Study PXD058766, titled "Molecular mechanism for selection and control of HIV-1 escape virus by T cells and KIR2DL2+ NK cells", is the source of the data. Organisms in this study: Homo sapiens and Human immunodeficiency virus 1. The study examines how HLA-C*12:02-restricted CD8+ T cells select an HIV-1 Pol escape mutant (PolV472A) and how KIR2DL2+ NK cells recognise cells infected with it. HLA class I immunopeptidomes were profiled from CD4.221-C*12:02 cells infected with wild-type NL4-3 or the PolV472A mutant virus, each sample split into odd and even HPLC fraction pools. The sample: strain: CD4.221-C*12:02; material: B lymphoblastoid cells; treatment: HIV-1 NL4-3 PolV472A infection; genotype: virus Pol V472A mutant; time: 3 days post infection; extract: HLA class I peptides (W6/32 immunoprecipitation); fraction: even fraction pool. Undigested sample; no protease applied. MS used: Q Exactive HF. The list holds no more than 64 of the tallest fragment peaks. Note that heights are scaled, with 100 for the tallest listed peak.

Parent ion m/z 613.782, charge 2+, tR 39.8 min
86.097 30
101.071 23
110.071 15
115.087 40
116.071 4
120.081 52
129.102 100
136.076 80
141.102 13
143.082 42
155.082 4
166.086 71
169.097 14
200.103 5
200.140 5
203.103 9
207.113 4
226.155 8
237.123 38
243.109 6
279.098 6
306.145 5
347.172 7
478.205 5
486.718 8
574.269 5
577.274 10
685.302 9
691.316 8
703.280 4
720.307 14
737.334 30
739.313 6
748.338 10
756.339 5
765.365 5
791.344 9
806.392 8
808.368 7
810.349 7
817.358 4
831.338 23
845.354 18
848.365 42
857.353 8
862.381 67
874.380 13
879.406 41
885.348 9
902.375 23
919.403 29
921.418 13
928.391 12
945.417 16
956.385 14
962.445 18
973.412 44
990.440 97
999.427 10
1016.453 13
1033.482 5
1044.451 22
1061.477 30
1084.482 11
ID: AAYDRNGNQAF [99%]
Mods: none
Chemical formula: C52H75N17O18
Monoisotopic mass: 1225.5476 Da
Matched intensity: 57%
Backbone bonds with an ion: 9 of 10
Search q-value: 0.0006
Neutral mass: 1225.549 Da
Residues the ladder does not order: none
What each peak is:
ion	m/z
imm(Q)	101.071
a2+	115.087
imm(F)	120.081
imm(Y)	136.076
b2+	143.082
y1+	166.086
int QA	200.103
y2+	237.123
int NQ	243.109
int YD	279.098
b3+	306.145
y3-H2O+	347.172
b9-H2O++	486.718
b5+	577.274
b6+	691.316
b7+	748.338
y7+	806.392
b8-NH3+	845.354
b8+	862.381
y8+	921.418
a9+	962.445
b9-NH3+	973.412
b9+	990.440
a10+	1033.482
b10-NH3+	1044.451
b10+	1061.477
y9+	1084.482